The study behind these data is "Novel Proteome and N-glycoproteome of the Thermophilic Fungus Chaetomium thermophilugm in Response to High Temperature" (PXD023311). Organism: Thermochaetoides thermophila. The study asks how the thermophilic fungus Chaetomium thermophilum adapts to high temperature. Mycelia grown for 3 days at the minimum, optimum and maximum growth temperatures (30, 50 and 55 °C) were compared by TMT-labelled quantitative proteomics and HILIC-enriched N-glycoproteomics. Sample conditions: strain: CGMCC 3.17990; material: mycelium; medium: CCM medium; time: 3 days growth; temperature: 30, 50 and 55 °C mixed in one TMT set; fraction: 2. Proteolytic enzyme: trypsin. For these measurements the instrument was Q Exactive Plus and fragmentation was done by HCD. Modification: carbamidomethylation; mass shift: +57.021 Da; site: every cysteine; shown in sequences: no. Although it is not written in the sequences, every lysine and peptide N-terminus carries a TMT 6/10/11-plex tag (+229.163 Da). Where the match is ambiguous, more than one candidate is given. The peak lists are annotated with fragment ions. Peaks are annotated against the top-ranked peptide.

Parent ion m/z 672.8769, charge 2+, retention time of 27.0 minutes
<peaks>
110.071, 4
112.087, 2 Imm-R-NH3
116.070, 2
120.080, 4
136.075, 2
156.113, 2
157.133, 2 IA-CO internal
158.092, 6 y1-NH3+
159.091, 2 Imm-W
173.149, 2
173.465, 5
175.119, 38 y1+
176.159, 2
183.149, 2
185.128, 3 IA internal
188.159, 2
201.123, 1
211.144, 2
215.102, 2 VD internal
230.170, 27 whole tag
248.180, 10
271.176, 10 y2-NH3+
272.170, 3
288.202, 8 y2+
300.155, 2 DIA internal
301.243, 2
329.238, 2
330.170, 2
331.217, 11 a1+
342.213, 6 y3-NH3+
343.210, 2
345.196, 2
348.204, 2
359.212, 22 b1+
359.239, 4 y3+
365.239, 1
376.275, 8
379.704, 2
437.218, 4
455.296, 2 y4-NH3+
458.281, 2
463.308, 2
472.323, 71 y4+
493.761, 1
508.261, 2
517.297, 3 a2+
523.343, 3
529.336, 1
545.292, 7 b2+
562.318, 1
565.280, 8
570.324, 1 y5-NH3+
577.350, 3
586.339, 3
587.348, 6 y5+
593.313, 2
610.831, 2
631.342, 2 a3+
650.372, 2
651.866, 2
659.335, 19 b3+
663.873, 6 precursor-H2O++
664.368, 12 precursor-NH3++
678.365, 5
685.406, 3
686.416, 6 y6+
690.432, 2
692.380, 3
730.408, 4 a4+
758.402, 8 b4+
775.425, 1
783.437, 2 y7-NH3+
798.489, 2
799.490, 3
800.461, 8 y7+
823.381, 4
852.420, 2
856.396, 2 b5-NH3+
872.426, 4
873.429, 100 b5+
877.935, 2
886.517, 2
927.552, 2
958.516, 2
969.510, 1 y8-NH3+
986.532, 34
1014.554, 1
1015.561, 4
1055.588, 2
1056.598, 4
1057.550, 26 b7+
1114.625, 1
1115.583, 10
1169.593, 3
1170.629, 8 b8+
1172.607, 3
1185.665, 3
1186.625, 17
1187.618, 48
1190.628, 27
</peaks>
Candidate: EWNVDIALR (99%)
Matched intensity: 60%
Cleavages seen: 8 of 8
Protein: phosphoserine phosphatase (CTHT_0012220, G0S137)
Protein's organism: Chaetomium thermophilum
Probable second peptide in the scan: VEQVLQEIR (2+, m/z 671.90): 458.281 [b2+]; 586.339 [b3+]; 685.406 [b4+]; 798.489 [b5+]; 1014.554 [y8+]; 1055.588 [b7+]